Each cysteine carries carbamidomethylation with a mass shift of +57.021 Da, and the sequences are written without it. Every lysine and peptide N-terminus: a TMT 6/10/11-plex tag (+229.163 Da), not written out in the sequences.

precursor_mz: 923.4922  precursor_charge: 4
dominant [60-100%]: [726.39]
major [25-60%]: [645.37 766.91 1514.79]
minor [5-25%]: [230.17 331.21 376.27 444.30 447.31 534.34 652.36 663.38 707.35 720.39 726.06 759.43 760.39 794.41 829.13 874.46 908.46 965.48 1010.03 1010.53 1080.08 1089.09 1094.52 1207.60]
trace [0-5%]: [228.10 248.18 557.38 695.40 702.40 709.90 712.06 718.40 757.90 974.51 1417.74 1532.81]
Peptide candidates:
* TILSDDWKDAKTDPPIIEGNMESAK [0.99]
Mods: only the fixed ones
Elemental formula: C152[13C]16H272N34[15N]4O51S
Theoretical neutral mass: 3689.9998 Da
Precursor error: -16.3 ppm
Fragment matches:
726.39	b13^3
645.37	y4-18
766.91	b9^2
1514.79	y12
230.17	cleaved tag
534.34	y3
874.46	b6
663.38	y4
376.27	y1
1089.09	b13^2
965.48	y7
447.31	y2
1094.52	y8
759.43	b5
331.21	b1
794.41	y5
1207.60	y9
444.30	b2
1080.08	y16^2
908.46	y6
720.39	y16^3
557.38	b3
1417.74	y11
1532.81	b9
757.90	y12^2

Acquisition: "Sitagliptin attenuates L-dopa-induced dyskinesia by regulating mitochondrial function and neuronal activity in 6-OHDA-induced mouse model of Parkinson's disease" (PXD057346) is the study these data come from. Species: Mus musculus. Enzyme: trypsin. Setup: Orbitrap Exploris 240, HCD.